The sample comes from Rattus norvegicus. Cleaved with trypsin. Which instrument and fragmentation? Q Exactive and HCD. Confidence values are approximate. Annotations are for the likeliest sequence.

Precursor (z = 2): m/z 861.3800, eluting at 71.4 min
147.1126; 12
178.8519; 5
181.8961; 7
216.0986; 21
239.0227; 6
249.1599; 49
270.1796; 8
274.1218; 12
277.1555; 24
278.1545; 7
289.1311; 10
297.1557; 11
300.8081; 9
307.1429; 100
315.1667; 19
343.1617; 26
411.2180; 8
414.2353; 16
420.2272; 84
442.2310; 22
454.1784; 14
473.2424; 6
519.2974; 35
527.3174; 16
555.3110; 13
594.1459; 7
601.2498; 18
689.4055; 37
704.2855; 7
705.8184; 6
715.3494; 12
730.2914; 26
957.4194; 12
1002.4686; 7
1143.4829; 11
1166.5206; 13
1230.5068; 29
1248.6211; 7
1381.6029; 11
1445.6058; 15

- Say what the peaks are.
  147.1126 (y1+) | 307.1429 (y2+) | 454.1784 (y3+) | 601.2498 (y4+) | 730.2914 (y5+) | 957.4194 (y7+) | 1143.4829 (y9+) | 1230.5068 (y10+) | 1445.6058 (y12+) | 277.1555 (b2+) | 289.1311 (y2-H2O+) | 1166.5206 (y10-CH4SO+) | 1381.6029 (y12-CH4SO+) | 249.1599 (a2+) | 216.0986 (internal SQ)

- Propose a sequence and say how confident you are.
  IYSQSGENIEFM[Oxidation]C[Carbamidomethyl]K (confident, 99%)